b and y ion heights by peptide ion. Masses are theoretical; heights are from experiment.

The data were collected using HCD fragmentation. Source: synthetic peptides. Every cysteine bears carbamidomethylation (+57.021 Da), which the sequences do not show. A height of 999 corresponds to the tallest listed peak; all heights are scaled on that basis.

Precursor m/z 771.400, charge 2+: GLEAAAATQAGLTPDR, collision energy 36
- 171.113   527 b2
- 175.119   644 y1
- 300.155   342 b3
- 371.193   233 b4
- 387.199   607 y3
- 442.230   163 b5
- 488.246   392 y4
- 513.267   138 b6
- 584.304   37 b7
- 601.330   96 y5
- 658.352   563 y6
- 685.352   22 b8
- 729.389   515 y7
- 857.448   394 y8
- 941.469   28 b11
- 958.495   861 y9
- 1029.532   940 y10
- 1100.569   999 y11
- 1171.607   493 y12
- 1242.644   265 y13
- 1371.686   38 y14

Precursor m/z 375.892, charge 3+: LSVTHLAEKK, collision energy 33
- 147.113   465 y1
- 201.123   210 b2
- 275.208   381 y2
- 363.219   461 y6++
- 404.250   81 y3
- 413.743   739 y7++
- 463.277   257 y8++
- 475.287   369 y4
- 490.282   19 b9++
- 506.793   999 y9++
- 538.298   227 b5
- 588.372   500 y5
- 725.430   298 y6
- 826.478   448 y7

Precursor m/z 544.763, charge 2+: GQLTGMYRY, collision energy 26
- 182.081   33 y1
- 186.087   847 b2
- 299.171   234 b3
- 338.182   46 y2
- 395.681   23 y6++
- 400.219   114 b4
- 452.223   73 y7++
- 454.226   18 b8++
- 457.241   9 b5
- 501.246   118 y3
- 516.253   12 y8++
- 588.281   17 b6
- 632.286   90 y4
- 689.308   641 y5
- 751.344   5 b7
- 790.355   999 y6
- 903.439   753 y7
- 907.445   20 b8

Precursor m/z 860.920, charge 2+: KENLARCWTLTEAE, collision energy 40
- 148.060   999 y1
- 219.098   721 y2
- 258.145   138 b2
- 372.188   103 b3
- 436.724   64 b7++
- 485.272   87 b4
- 529.764   118 b8++
- 556.309   117 b5
- 580.287   343 b9++
- 636.830   91 b10++
- 687.353   80 b11++
- 712.410   255 b6
- 872.441   124 b7
- 1058.520   75 b8
- 1159.568   149 b9
- 1236.568   115 y10
- 1272.652   53 b10

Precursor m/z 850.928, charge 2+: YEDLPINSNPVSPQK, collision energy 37
- 147.113   31 y1
- 275.171   50 y2
- 293.113   466 b2
- 372.224   503 y3
- 408.140   999 b3
- 459.256   328 y4
- 521.224   15 b4
- 558.325   16 y5
- 590.820   21 y11++
- 618.277   23 b5
- 655.377   428 y6
- 769.420   69 y7
- 856.452   66 y8
- 970.495   153 y9
- 1083.579   47 y10
- 1180.632   264 y11
- 1408.743   6 y13

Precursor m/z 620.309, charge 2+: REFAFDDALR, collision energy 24
- 175.119   325 y1
- 286.151   66 b2
- 359.240   999 y3
- 433.219   15 b3
- 441.193   15 b7++
- 474.267   718 y4
- 476.712   25 b8++
- 504.257   18 b4
- 589.294   24 y5
- 651.325   20 b5
- 766.352   688 b6
- 807.400   28 y7
- 881.379   896 b7
- 952.416   186 b8
- 954.468   71 y8
- 1065.500   257 b9
- 1083.510   118 y9

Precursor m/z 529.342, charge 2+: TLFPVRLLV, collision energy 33
- 118.086   21 y1
- 215.139   430 b2
- 231.170   8 y2
- 348.742   259 y6++
- 357.719   2 b6++
- 362.207   20 b3
- 422.276   67 y7++
- 459.260   2 b4
- 500.355   31 y4
- 599.424   95 y5
- 696.477   999 y6
- 714.430   10 b6
- 827.514   18 b7
- 843.545   529 y7
- 940.598   9 b8
- 956.629   7 y8

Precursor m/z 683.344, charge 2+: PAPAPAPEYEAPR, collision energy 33
- 169.097   999 b2
- 175.119   201 y1
- 266.150   233 b3
- 272.172   73 y2
- 337.187   361 b4
- 343.209   131 y3
- 431.209   749 y7++
- 466.727   86 y8++
- 472.251   24 y4
- 505.277   28 b6
- 515.254   691 y9++
- 550.772   100 y10++
- 599.299   209 y11++
- 634.817   91 y12++
- 635.315   160 y5
- 764.357   41 y6
- 861.410   635 y7
- 932.447   136 y8
- 1029.500   924 y9
- 1100.537   139 y10
- 1197.590   204 y11
- 1268.627   34 y12

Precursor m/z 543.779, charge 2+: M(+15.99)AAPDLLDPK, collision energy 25
- 147.113   10 y1
- 219.080   525 b2
- 244.166   443 y2
- 290.117   442 b3
- 359.193   40 y3
- 399.224   61 y7++
- 434.742   31 y8++
- 472.277   21 y4
- 502.197   5 b5
- 585.361   35 y5
- 615.281   21 b6
- 700.388   19 y6
- 728.365   26 b7
- 797.440   999 y7
- 843.392   132 b8
- 868.477   298 y8
- 939.515   72 y9